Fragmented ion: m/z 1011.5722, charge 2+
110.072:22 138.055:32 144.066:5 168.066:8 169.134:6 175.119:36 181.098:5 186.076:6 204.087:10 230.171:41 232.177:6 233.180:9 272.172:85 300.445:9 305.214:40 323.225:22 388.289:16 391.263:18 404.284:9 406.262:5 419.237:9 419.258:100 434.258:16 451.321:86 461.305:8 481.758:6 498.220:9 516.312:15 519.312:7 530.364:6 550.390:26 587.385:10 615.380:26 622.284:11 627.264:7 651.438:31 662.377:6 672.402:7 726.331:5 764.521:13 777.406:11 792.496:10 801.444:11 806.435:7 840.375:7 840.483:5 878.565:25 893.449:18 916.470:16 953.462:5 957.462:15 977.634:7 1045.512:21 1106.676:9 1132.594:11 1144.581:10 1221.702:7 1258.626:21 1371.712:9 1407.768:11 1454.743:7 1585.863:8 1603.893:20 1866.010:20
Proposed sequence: (tmtpro)-NPVGEDQ(deam)VNLTVK(tmtpro) (99%)
Modifications: a TMTpro tag on the N-terminus, deamidation on Q7 and a TMTpro tag on K13; Molecular formula: C76[13C]14H150N18[15N]4O29; Share of listed intensity explained: 52%; Bond coverage: 12 of 12; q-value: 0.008; Source protein: Myosin-binding protein C, cardiac-type (MYBPC3, Q14896); Position in protein: 755-767; Precursor neutral mass: 2021.130 Da
What each peak is: 419.26 -> b1, 451.32 -> y1, 305.21 -> intact tag, 651.44 -> y3, 615.38 -> b3, 550.39 -> y2, 878.57 -> y5, 1045.51 -> b7, 1258.63 -> b9, 1603.89 -> y12, 391.26 -> a1, 916.47 -> b6, 516.31 -> b2, 764.52 -> y4, 1407.77 -> y10, 801.44 -> b5, 1144.58 -> b8, 587.39 -> a3, 1106.68 -> y7, 1371.71 -> b10, 498.22 -> int(PVGED), 672.40 -> b4, 977.63 -> y6, 627.26 -> int(PVGEDQ(deam)), 1221.70 -> y8, 1454.74 -> b11-H2O

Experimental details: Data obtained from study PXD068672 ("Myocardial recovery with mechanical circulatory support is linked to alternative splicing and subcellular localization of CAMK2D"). This one is from Homo sapiens. The study looks for molecular signatures of myocardial recovery after left ventricular assist device (LVAD) support in heart failure. Paired pre- and post-LVAD left ventricular samples from responders and non-responders, plus non-failing control hearts, were profiled by TMTpro quantitative proteomics and phosphoproteomics. Cleavage enzyme: trypsin. Acquired on Q Exactive HF-X. The software merged each recognised isotope cluster into one peak at charge 1.